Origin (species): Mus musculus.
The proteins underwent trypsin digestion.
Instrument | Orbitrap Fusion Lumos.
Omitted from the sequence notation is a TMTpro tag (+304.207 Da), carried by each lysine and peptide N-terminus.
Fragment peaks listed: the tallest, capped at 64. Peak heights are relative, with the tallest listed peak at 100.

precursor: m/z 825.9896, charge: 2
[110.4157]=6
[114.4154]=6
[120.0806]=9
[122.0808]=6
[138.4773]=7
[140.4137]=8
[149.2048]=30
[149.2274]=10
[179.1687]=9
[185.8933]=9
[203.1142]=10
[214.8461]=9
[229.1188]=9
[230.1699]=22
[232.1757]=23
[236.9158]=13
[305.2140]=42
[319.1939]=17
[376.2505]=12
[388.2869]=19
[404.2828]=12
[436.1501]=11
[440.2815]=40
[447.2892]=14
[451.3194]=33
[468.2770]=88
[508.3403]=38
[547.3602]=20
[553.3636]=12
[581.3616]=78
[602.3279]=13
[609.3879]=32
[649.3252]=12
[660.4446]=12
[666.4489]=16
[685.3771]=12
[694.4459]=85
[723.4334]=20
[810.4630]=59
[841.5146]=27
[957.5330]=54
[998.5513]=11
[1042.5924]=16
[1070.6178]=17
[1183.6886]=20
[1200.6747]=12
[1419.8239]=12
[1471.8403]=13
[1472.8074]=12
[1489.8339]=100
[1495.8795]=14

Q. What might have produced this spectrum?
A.
* YLLFSNTGK - very high, 99%

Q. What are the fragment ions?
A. 120.08: imm F | 305.21: whole tag | 440.28: a1 | 451.32: y1 | 468.28: b1 | 508.34: y2 | 553.36: a2 | 581.36: b2 | 609.39: y3 | 666.45: a3 | 694.45: b3 | 723.43: y4 | 810.46: y5 | 841.51: b4 | 957.53: y6 | 1042.59: b6 | 1070.62: y7